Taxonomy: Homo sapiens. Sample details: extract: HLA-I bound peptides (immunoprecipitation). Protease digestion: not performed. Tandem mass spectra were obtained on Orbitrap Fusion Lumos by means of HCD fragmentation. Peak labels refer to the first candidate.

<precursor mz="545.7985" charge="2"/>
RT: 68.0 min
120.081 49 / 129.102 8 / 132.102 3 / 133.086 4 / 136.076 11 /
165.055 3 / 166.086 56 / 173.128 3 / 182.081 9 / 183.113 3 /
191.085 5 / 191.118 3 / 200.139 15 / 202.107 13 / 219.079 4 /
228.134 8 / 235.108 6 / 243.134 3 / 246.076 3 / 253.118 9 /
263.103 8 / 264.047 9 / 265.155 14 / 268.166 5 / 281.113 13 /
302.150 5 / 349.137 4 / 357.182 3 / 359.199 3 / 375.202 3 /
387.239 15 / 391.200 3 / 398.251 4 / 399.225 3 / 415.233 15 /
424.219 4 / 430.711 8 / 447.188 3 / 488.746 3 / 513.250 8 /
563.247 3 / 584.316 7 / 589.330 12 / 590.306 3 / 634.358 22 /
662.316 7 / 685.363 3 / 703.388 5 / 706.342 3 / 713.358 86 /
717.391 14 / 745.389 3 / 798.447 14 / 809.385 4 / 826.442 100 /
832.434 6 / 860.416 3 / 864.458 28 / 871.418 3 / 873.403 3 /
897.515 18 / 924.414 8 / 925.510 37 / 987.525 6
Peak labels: b7 826.442; b6 713.358; y1 166.086; immonium F 120.081; b8 925.510; a8 897.515; a7 798.447; y2 265.155; b5 584.316; b3 398.251; b6 2+ 357.182; a6 685.363; int(EI) 243.134
Sequences that fit:
* RIQGEEIVF - 0.99
Modifications: none
Chemical formula: C49H79N13O15
Monoisotopic mass: 1089.5819 Da
Matched intensity: 53%
Bonds covered: 5 of 8
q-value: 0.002
Protein match: Basement membrane-specific heparan sulfate proteoglycan core protein (HSPG2, P98160)
Position in protein: 3824-3832
Precursor neutral mass: 1089.582 Da
Order not fixed by the main ion series: R1-Q3, G4-E5